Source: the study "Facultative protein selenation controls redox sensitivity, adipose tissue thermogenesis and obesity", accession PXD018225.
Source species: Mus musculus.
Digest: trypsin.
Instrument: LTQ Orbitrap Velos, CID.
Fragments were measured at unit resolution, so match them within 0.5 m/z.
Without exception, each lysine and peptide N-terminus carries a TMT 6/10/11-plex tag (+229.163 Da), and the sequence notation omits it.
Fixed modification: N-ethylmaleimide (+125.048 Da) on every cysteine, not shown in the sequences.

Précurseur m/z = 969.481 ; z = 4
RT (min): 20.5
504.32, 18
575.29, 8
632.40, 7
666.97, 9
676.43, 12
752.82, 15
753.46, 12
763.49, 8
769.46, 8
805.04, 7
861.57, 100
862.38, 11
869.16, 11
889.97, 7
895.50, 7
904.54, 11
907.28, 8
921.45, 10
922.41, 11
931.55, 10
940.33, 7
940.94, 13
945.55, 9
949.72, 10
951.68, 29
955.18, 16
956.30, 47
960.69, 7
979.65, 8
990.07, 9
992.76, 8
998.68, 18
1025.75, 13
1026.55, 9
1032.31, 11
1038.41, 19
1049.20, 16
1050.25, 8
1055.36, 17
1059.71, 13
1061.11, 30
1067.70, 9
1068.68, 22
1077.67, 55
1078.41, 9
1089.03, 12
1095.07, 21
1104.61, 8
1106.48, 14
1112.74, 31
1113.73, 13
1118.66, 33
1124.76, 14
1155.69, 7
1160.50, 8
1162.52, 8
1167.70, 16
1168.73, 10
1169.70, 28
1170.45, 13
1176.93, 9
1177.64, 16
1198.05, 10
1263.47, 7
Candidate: GETSATQEETSTAQAGTSTAQAGTSTAQAGTSTAQK
Confidence in the match: almost certain, 99%
Formula: C149[13C]8H262N44[15N]2O67 | Calculated mass: 3873.8718 Da | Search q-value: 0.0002 | Organism: Mus musculus
Identified fragments: [(504.32, "y2+"), (575.29, "y3+"), (632.40, "b10++"), (676.43, "y4+"), (763.49, "y5+"), (769.46, "y14++"), (805.04, "y15++"), (861.57, "b15++"), (869.16, "y16++"), (921.45, "y7+"), (955.18, "y18++"), (998.68, "y19++"), (1049.20, "y20++"), (1061.11, "b20-H2O++"), (1077.67, "y21++"), (1112.74, "y22++"), (1160.50, "b22-H2O++"), (1162.52, "b9+"), (1169.70, "b22++"), (1198.05, "b23++")]